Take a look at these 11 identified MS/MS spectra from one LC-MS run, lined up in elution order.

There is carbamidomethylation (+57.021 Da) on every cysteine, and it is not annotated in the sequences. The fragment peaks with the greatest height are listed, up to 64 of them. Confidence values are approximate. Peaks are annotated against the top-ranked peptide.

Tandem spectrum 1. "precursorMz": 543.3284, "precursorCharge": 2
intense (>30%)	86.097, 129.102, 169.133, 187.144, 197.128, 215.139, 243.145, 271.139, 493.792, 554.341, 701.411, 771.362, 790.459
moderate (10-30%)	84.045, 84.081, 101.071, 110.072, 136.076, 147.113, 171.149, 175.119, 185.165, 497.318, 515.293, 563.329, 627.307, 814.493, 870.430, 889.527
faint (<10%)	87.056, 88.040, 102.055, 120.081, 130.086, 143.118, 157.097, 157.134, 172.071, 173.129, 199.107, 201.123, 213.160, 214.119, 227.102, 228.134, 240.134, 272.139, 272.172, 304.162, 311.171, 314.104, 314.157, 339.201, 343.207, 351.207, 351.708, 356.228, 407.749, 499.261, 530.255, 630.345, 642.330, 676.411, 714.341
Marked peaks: {"147.11": "y1", "563.33": "y4", "676.41": "y5", "790.46": "y6", "889.53": "y7", "493.79": "y8 2+", "197.13": "b2", "129.10": "y1-H2O", "130.09": "y1-NH3", "169.13": "a2", "311.17": "internal-PVN", "84.08": "K-NH3 immonium", "86.10": "L/I immonium", "87.06": "N immonium", "136.08": "Y immonium"}
Candidates, best first:
1. VPVNIYRPK	very high
Precursor mass error: +2.7 ppm
Probably mixed in: GGGVIFGPKPR, 2+, precursor 542.82. Ions: b3 172.07, y1 175.12, b4 271.14, y2 272.17, y4 497.32, y5 554.34, y6 701.41, y7 814.49

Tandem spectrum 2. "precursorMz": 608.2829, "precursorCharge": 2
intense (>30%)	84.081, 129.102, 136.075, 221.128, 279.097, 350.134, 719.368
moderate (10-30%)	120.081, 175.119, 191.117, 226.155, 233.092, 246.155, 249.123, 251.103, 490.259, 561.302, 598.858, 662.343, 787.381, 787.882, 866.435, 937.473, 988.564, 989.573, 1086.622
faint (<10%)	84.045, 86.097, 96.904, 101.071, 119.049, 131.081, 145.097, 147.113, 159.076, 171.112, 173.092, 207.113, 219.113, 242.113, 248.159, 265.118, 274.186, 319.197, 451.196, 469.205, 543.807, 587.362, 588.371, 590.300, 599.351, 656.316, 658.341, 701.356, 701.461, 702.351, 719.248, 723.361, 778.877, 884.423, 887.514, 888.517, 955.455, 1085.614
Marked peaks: {"147.11": "y1", "248.16": "y2", "319.20": "y3", "490.26": "y5", "561.30": "y6", "662.34": "y7", "719.37": "y8", "866.44": "y9", "937.47": "y10", "279.10": "b2", "350.13": "b3", "129.10": "y1-H2O", "701.36": "y8-H2O", "251.10": "a2", "131.08": "internal-GT-CO", "145.10": "internal-TA-CO", "159.08": "internal-GT", "173.09": "internal-TA", "191.12": "internal-AF-CO", "219.11": "internal-AF", "84.08": "K-NH3 immonium", "120.08": "F immonium", "136.08": "Y immonium"}
Candidates, best first:
1. YDAFGTAGNATK	very high
Precursor mass error: -4.5 ppm

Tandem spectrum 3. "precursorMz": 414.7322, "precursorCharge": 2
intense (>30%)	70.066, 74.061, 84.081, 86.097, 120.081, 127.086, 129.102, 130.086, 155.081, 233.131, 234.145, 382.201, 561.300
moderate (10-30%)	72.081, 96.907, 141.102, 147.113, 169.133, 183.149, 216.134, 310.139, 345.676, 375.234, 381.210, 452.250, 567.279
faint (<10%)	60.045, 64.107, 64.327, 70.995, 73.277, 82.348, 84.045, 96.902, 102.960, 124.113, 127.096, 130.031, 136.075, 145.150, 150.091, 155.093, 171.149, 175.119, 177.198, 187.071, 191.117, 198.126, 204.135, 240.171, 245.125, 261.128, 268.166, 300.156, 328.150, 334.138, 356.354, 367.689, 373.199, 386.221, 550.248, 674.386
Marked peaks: {"175.12": "y1", "375.23": "y3", "561.30": "y5", "674.39": "y6", "386.22": "y7 2+", "155.08": "b2", "268.17": "b3", "245.13": "y2-NH3", "127.09": "a2", "240.17": "a3", "300.16": "internal-LGE", "60.05": "S immonium", "70.07": "P immonium", "84.05": "E-H2O immonium", "86.10": "L/I immonium"}
Candidates, best first:
1. GPLGELSR	very high
Precursor mass error: -0.3 ppm

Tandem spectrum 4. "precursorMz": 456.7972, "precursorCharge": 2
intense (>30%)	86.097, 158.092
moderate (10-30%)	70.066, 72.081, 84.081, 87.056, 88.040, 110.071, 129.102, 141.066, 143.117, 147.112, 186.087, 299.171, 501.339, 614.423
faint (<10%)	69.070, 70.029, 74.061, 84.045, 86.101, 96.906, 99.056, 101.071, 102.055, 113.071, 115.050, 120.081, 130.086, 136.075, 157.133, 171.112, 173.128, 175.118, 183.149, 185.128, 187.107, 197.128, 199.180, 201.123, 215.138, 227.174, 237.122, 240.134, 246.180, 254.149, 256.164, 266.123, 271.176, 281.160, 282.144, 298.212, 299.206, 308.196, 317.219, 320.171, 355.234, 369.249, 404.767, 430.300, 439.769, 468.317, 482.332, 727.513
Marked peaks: {"147.11": "y1", "246.18": "y2", "317.22": "y3", "430.30": "y4", "501.34": "y5", "614.42": "y6", "727.51": "y7", "186.09": "b2", "299.17": "b3", "129.10": "y1-H2O", "130.09": "y1-NH3", "299.21": "y6-NH3 2+", "281.16": "b3-H2O", "282.14": "b3-NH3", "87.06": "a1", "158.09": "a2", "271.18": "a3", "143.12": "internal-AV-CO", "157.13": "internal-AL-CO", "171.11": "internal-AV", "185.13": "internal-AL", "199.18": "internal-LI-CO", "227.17": "internal-LI", "256.16": "internal-ALA", "298.21": "internal-ALI", "355.23": "internal-ALAV", "369.25": "internal-ALIA", "72.08": "V immonium", "84.08": "K-NH3 immonium", "86.10": "L/I immonium"}
Candidates, best first:
1. NALIALAVK	very high
Precursor mass error: -0.6 ppm

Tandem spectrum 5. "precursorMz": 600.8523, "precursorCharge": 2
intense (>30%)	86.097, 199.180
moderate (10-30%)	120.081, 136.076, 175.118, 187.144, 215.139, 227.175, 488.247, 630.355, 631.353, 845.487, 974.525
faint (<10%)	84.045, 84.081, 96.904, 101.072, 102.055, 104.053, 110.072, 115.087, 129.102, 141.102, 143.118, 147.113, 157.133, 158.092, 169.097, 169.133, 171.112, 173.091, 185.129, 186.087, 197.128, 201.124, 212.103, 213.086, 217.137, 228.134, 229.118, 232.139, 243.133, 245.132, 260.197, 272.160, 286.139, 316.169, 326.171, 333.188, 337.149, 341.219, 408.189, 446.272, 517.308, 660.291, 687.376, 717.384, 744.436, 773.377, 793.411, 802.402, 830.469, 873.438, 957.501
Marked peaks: {"175.12": "y1", "232.14": "y2", "333.19": "y3", "446.27": "y4", "517.31": "y5", "631.35": "y6", "744.44": "y7", "845.49": "y8", "974.53": "y9", "227.18": "b2", "158.09": "y1-NH3", "957.50": "y9-NH3", "199.18": "a2", "157.13": "internal-AI-CO", "185.13": "internal-AI", "186.09": "internal-NA", "187.14": "internal-TL-CO", "197.13": "internal-TL-H2O", "215.14": "internal-TL", "228.13": "internal-LN", "243.13": "internal-IE", "272.16": "internal-ITG", "84.05": "E-H2O immonium", "86.10": "L/I immonium", "102.06": "E immonium"}
Candidates, best first:
1. LIETLNAITGR	very high
Precursor mass error: +2.2 ppm

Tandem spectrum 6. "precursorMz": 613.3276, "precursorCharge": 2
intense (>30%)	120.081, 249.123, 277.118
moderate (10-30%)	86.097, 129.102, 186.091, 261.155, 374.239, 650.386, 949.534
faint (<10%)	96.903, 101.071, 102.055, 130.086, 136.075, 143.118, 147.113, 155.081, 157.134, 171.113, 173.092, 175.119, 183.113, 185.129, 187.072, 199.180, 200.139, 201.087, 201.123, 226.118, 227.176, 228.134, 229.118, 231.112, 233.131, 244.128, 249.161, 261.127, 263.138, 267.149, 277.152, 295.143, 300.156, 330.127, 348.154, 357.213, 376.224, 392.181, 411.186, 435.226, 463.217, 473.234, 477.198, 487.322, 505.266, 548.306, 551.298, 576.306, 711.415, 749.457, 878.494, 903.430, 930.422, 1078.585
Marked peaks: {"147.11": "y1", "261.16": "y2", "374.24": "y3", "487.32": "y4", "650.39": "y5", "749.46": "y6", "878.49": "y7", "949.53": "y8", "1078.59": "y9", "277.12": "b2", "348.15": "b3", "477.20": "b4", "129.10": "y1-H2O", "130.09": "y1-NH3", "244.13": "y2-NH3", "357.21": "y3-NH3", "249.12": "a2", "173.09": "internal-EA-CO", "199.18": "internal-IL-CO", "200.14": "internal-LN-CO", "201.09": "internal-EA", "201.12": "internal-EV-CO", "227.18": "internal-IL", "228.13": "internal-LN", "229.12": "internal-EV", "249.16": "internal-YI-CO", "263.14": "internal-VY", "277.15": "internal-YI", "300.16": "internal-AEV", "330.13": "internal-EAE", "376.22": "internal-VYI", "392.18": "internal-EVY", "463.22": "internal-AEVY", "505.27": "internal-EVYI", "86.10": "L/I immonium", "102.06": "E immonium", "120.08": "F immonium", "136.08": "Y immonium"}
Candidates, best first:
1. FEAEVYILNK	very high
Precursor mass error: +1.3 ppm

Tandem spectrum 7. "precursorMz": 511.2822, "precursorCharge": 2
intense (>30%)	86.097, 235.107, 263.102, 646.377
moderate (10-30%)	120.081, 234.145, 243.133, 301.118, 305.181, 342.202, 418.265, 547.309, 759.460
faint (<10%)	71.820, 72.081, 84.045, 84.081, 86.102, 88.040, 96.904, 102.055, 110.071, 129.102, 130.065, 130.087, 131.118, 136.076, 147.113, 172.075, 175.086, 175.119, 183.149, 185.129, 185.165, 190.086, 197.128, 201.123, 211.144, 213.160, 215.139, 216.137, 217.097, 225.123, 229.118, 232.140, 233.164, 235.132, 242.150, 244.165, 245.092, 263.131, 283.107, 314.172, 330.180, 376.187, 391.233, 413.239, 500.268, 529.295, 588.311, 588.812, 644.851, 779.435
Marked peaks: {"147.11": "y1", "234.15": "y2", "305.18": "y3", "418.27": "y4", "547.31": "y5", "646.38": "y6", "759.46": "y7", "263.10": "b2", "376.19": "b3", "129.10": "y1-H2O", "130.09": "y1-NH3", "216.14": "y2-H2O", "201.12": "y4-NH3 2+", "529.30": "y5-H2O", "245.09": "b2-H2O", "88.04": "a1", "235.11": "a2", "185.13": "internal-LA", "185.17": "internal-IV-CO", "213.16": "internal-IV", "215.14": "internal-EL-CO", "225.12": "internal-EL-H2O", "229.12": "internal-VE", "243.13": "internal-EL", "314.17": "internal-ELA", "342.20": "internal-IVE", "413.24": "internal-VELA", "72.08": "V immonium", "84.05": "E-H2O immonium", "84.08": "K-NH3 immonium", "86.10": "L/I immonium", "102.06": "E immonium", "120.08": "F immonium"}
Candidates, best first:
1. DFIVELASK	very high
Precursor mass error: +0.7 ppm

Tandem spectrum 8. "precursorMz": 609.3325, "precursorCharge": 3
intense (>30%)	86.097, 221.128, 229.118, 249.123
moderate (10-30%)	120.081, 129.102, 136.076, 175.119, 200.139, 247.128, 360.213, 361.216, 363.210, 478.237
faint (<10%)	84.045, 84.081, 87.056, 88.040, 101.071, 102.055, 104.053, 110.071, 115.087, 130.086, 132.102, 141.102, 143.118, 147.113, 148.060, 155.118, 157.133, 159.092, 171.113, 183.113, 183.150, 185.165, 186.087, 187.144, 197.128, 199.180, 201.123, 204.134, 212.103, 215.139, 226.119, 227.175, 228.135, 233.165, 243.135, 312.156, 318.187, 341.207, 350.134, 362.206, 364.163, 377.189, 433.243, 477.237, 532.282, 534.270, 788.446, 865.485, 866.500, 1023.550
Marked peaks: {"175.12": "y1", "341.21": "y6 2+", "865.49": "y8", "433.24": "y8 2+", "1023.55": "y10", "228.14": "b2", "87.06": "a1", "200.14": "a2", "350.13": "internal-FSD", "84.08": "K-NH3 immonium", "86.10": "L/I immonium", "88.04": "D immonium", "120.08": "F immonium"}
Candidates, best first:
1. NIFSDLLSAPSPPKPSR	high
Precursor mass error: +1.2 ppm

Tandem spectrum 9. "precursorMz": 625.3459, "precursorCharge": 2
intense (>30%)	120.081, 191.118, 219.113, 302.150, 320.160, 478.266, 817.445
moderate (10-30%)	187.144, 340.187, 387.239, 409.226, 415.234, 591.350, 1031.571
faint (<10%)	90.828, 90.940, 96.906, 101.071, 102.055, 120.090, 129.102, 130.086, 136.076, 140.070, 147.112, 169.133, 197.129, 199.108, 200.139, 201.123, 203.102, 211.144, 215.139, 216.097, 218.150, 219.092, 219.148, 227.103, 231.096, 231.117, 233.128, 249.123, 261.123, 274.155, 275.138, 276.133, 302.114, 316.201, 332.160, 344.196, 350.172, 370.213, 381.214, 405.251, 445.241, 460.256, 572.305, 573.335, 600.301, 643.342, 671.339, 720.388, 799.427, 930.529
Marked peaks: {"147.11": "y1", "218.15": "y2", "381.21": "y3", "478.27": "y4", "591.35": "y5", "720.39": "y6", "817.45": "y7", "409.23": "y7 2+", "930.53": "y8", "1031.57": "y9", "219.11": "b2", "320.16": "b3", "129.10": "y1-H2O", "130.09": "y1-NH3", "200.14": "y2-H2O", "201.12": "y2-NH3", "460.26": "y4-H2O", "799.43": "y7-H2O", "302.15": "b3-H2O", "415.23": "b4-H2O", "191.12": "a2", "187.14": "internal-TL-CO", "197.13": "internal-TL-H2O", "199.11": "internal-PE-CO", "211.14": "internal-LP", "215.14": "internal-TL", "227.10": "internal-PE", "233.13": "internal-PY-CO", "249.12": "internal-FT", "261.12": "internal-PY", "332.16": "internal-PYA", "340.19": "internal-LPE", "445.24": "internal-LPYA", "600.30": "internal-PELPY", "671.34": "internal-PELPYA", "102.06": "E immonium", "120.08": "F immonium", "136.08": "Y immonium"}
Candidates, best first:
1. AFTLPELPYAK	very high
Precursor mass error: +1.5 ppm

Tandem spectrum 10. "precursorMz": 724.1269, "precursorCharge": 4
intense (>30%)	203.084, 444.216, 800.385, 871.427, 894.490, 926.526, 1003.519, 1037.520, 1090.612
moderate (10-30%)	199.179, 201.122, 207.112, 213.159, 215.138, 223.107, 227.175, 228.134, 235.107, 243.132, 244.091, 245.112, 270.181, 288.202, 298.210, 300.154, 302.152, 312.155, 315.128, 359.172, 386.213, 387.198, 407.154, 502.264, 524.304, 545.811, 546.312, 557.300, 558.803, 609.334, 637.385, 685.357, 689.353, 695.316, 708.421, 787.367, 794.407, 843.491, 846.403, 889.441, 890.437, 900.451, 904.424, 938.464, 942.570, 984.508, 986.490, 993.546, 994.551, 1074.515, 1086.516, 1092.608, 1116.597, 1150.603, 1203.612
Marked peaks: {"524.30": "y4", "637.39": "y5", "708.42": "y6", "894.49": "y8", "993.55": "y9", "1090.61": "y10", "545.81": "y10 2+", "203.08": "b2", "302.15": "b3", "359.17": "b4", "900.45": "b9", "787.37": "b16-H2O 2+", "228.13": "internal-AVG", "270.18": "internal-VGI", "300.15": "internal-GIE", "312.16": "internal-PVD", "546.31": "y10 2+ isotope", "994.55": "y9 isotope"}
Candidates, best first:
1. MAVGIEGIEGSTHGHDVIPVDAALTYLK	high
Precursor mass error: +3.2 ppm

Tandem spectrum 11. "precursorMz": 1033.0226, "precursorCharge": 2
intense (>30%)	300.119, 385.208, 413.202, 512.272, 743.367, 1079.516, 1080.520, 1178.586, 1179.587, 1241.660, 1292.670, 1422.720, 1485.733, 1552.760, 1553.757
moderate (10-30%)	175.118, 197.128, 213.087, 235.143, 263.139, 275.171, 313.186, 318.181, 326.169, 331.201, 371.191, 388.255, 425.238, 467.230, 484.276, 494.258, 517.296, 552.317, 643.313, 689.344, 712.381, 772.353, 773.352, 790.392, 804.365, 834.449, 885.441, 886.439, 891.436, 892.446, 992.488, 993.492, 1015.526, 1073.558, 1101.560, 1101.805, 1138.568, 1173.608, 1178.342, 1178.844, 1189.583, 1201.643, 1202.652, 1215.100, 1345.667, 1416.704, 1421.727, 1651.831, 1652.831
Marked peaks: {"175.12": "y1", "1073.56": "y9", "1485.73": "y13", "743.37": "y13 2+", "263.14": "b2", "467.23": "b4", "992.49": "b9", "235.14": "a2"}
Candidates, best first:
1. YVFGLPGEENMQVLEALR	high
Precursor mass error: -2.1 ppm

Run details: Conditions of this sample: organism: cyanobacterial consortium (Candidatus Phormidium alkaliphilum with heterotrophic bacteria); material: cell pellet; treatment: 13C-bicarbonate (2% 13C); setting: stirred photobioreactor, 16:8 h light:dark. Protease used: trypsin. Precursors were fragmented using HCD; instrument: Q Exactive.